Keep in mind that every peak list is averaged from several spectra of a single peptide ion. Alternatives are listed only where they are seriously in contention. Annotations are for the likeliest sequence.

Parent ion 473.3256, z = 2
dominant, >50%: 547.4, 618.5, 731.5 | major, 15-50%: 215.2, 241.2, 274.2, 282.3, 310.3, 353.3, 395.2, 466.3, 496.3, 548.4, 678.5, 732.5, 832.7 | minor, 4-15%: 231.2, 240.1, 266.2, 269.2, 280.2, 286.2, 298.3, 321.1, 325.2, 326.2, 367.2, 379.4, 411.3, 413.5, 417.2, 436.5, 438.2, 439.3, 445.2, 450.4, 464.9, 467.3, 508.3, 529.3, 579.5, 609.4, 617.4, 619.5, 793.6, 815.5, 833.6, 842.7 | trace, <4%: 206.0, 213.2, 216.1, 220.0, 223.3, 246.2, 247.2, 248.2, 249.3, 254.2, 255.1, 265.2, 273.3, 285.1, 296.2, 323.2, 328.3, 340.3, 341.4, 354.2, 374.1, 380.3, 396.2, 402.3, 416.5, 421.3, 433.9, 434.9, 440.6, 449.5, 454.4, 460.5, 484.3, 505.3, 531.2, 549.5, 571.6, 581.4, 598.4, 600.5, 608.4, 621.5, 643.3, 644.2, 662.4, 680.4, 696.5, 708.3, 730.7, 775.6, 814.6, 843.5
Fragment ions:
| m/z | ion |
|---|---|
| 379.4 | y3 |
| 450.4 | y4 |
| 547.4 | y5 |
| 274.2 | y5^2 |
| 618.5 | y6 |
| 731.5 | y7 |
| 832.7 | y8 |
| 215.2 | b2 |
| 496.3 | b5 |
| 310.3 | b3-H2O |
| 380.3 | y3 iso1 |
| 548.4 | y5 iso1 |
| 619.5 | y6 iso1 |
| 732.5 | y7 iso1 |
| 833.6 | y8 iso1 |
Best hit: LTIAPAL[Label:13C(6)]LK
Estimated confidence: 0.90
Other candidates: LTIAPALL[Label:13C(6)]K - 0.05
Two adjacent residues could be the other way round.
Elemental formula: C39[13C]6H82N10O11
Monoisotopic mass: 944.6366 Da
Share of listed intensity explained: 50%
Cleavages seen: 6 of 8
Source protein: Transaldolase B (talB, P0A870)
Position in protein: 242-250
Order not fixed by the main ion series: L7-K9

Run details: Sample origin: Escherichia coli. Method used for fragmentation: HCD. Fragment m/z values are accurate only to about 0.5.